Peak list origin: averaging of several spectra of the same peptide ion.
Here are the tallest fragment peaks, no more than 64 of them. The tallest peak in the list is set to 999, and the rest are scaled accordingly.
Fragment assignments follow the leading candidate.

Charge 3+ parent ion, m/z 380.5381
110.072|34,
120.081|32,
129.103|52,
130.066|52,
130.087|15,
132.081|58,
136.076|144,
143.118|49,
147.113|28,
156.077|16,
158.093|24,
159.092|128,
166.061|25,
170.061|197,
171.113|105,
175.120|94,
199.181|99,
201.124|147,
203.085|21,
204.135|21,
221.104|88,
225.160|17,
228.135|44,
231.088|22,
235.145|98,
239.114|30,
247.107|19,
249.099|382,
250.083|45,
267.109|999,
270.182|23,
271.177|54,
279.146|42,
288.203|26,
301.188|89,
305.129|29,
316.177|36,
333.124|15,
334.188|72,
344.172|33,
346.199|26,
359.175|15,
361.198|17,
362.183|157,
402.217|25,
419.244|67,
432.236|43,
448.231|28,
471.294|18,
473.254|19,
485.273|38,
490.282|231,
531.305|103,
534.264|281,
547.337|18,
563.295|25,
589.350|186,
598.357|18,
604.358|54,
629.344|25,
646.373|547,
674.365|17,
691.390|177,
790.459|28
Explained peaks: y1 +K 147.113 | y4 +FRP 547.337 | y5 +G 604.358 | y6 +S 691.390 | y6^2+ 346.199 | y7 +V 790.459 | y1-H2O 129.103 | y1-NH3 130.087 | y6-NH3 674.365 | imm(F) 120.081 | imm(Y) 136.076 | imm(W) 159.092
Likeliest peptide: WYVSGFRPK, 90%
PTMs: none
Elemental formula: C56H78N14O12
Calculated mass: 1138.5924 Da
Explained intensity: 13%
Residues the ladder does not order: W1-Y2, F6-P8

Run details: In terms of species, the sample is from Escherichia coli. Ion dissociation was performed by HCD.